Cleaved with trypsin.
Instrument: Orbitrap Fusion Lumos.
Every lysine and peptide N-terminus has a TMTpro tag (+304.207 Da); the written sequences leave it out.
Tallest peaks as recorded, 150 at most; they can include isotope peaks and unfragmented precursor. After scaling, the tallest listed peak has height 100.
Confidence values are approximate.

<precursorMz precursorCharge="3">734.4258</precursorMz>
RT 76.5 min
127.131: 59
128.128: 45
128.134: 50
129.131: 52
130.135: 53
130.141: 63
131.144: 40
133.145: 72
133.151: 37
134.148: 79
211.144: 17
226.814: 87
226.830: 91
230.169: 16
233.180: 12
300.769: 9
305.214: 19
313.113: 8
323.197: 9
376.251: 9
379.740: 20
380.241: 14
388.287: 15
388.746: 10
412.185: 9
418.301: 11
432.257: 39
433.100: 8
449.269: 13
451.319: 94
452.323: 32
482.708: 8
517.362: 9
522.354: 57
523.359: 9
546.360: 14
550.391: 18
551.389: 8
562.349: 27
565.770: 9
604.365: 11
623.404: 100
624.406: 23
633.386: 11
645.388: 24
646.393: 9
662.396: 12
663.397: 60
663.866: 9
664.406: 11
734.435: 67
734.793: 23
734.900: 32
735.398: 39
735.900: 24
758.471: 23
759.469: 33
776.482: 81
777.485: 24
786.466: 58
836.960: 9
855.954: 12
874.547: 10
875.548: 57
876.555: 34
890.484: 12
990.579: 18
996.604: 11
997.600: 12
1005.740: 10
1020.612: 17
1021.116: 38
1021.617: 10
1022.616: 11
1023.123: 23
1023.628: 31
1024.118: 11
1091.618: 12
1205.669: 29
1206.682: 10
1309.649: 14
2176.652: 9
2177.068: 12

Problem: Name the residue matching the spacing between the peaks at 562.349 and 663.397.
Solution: The residue mass of threonine (T) is 101.048, which matches the gap of 101.048.

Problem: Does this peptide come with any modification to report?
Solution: Yes, the peptide carries deamidation on N7.

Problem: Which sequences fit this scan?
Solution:
1. SGLTIVN(+0.98)TNPLYTAK [0.99]

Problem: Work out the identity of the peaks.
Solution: {"127.131": "tag reporter", "128.128": "tag reporter", "128.134": "tag reporter", "129.131": "tag reporter", "130.135": "tag reporter", "130.141": "tag reporter", "131.144": "tag reporter", "133.145": "tag reporter", "133.151": "tag reporter", "134.148": "tag reporter", "211.144": "internal PL", "305.214": "whole tag", "449.269": "b2", "451.319": "y1", "452.323": "y1 M+1", "522.354": "y2", "523.359": "y2 M+1", "562.349": "b3", "623.404": "y3", "624.406": "y3 M+1", "645.388": "b4-H2O", "646.393": "b4-H2O M+1", "663.397": "b4", "663.866": "y9++", "664.406": "b4 M+1", "758.471": "b5-H2O", "776.482": "b5", "777.485": "b5 M+1", "786.466": "y4", "875.548": "b6", "876.555": "b6 M+1", "990.579": "b7", "996.604": "y6", "997.600": "y6 M+1", "1091.618": "b8", "1205.669": "b9", "1206.682": "b9 M+1"}

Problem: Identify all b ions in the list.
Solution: b2, b3, b4, b5, b6, b7, b8 and b9.

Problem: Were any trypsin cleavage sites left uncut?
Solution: No.

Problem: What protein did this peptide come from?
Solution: Long-chain-fatty-acid--CoA ligase (fadD, Q6MM42), residues 97 to 111.